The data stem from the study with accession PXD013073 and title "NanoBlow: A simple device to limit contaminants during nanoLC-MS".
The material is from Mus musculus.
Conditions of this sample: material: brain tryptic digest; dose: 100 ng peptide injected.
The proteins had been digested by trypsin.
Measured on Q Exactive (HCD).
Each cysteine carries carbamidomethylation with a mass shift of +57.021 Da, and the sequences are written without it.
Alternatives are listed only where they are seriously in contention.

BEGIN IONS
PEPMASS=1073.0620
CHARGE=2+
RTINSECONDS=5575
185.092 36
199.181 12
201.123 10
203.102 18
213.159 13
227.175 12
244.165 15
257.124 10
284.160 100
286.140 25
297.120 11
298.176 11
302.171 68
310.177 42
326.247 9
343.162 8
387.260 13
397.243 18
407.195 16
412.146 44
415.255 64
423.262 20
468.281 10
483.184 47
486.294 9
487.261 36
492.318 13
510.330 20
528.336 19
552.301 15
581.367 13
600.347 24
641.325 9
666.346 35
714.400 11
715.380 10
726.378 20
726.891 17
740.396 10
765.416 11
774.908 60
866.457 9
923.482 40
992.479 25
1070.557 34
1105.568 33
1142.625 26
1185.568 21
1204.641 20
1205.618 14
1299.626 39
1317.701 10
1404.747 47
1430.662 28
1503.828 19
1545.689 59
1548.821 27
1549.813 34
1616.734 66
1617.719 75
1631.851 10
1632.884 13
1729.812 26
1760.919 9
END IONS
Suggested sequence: GIDVQQ(deam)VSLVINYDLPTNR
Reliability: 0.25
Next best: GIDVQ(deam)QVSLVINYDLPTNR (prob. 0.15)
Positional isomers that this scan does not fully resolve.
Fragment annotation, assuming the first:
| m/z | ion |
|---|---|
| 1404.747 | y12 |
| 923.482 | b9-18 |
| 487.261 | y4 |
| 1105.568 | y9 |
| 286.140 | b3 |
| 992.479 | y8 |
| 600.347 | y5 |
| 1204.641 | y10 |
| 1503.828 | y13 |
| 1632.884 | y14 |
| 715.380 | y6 |
| 1317.701 | y11 |
| 1760.919 | y15 |